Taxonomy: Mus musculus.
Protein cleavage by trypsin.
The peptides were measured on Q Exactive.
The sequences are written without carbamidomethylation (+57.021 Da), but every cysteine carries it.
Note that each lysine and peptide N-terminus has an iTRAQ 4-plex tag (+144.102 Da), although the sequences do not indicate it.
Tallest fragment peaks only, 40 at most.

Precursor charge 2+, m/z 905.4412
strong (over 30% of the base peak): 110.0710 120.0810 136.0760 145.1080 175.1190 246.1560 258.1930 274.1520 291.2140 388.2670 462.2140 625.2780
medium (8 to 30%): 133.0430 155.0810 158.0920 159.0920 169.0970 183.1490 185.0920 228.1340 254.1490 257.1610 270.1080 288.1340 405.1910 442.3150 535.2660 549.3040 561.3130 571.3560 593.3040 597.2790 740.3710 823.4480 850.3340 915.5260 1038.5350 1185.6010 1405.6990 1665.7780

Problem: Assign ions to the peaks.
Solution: 175.12 = y1 | 561.31 = y4 | 823.45 = y6 | 1038.54 = y8 | 1185.60 = y9 | 593.30 = y9(2+) | 1405.70 = y11 | 274.15 = b1 | 405.19 = b2 | 462.21 = b3 | 625.28 = b4 | 158.09 = y1-NH3 | 257.16 = y2-NH3 | 246.16 = a1 | 597.28 = a4 | 288.13 = internal TW | 120.08 = immonium F | 136.08 = immonium Y | 159.09 = immonium W | 145.11 = whole tag

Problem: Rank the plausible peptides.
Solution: EMGYFSQYVTWVR (confidence 0.99)

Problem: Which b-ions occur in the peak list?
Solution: b1, b2, b3 and b4.

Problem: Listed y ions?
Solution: y1, y4, y6, y8, y9 and y11.

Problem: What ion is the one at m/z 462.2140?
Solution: What appears at m/z 462.2140 is b3, namely the first 3 residues (EMG), charge 1+.